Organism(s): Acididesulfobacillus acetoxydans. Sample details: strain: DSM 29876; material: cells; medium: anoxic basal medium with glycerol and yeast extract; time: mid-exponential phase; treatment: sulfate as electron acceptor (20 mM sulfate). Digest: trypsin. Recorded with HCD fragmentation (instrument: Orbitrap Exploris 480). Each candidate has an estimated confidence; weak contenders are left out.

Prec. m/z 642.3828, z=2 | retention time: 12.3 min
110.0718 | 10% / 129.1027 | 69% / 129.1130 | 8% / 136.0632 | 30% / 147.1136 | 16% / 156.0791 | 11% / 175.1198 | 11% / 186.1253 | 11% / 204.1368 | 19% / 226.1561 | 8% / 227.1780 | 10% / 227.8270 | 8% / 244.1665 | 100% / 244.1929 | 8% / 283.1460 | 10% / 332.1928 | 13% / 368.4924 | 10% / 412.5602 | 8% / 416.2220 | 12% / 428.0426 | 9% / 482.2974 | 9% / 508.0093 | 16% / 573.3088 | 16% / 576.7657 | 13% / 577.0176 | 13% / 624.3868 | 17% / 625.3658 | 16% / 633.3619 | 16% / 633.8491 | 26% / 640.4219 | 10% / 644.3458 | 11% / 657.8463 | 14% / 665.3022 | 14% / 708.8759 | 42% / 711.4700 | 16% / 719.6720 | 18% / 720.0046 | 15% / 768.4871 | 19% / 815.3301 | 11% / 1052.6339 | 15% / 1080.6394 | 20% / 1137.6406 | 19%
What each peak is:
y1 +K	147.1136
y2 +G	204.1368
y4 +GA	332.1928
y7 +GPS	573.3088
y8 +A	644.3458
b6	640.4219
b7 +A	711.4700
b8 +G	768.4871
b12	1080.6394
b13 +G	1137.6406
y1-H2O	129.1027
y2-H2O	186.1253
y12-H2O	1052.6339
precursor-H2O++	633.3619
Assignment: GRITVLAGPSGAGK
Estimated probability: 90%
Also possible: nothing close
Calculated mass: 1282.7357 Da; Error: +11.9 ppm; Cleavages seen: 6 of 13; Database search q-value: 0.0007; Protein: Small ribosomal subunit biogenesis GTPase RsgA (rsgA, A0A8S0X0T0); Location: 156-169; Species: Acididesulfobacillus acetoxydans; Order not shown by the fragments: G1-L6, P9-S10, G11-A12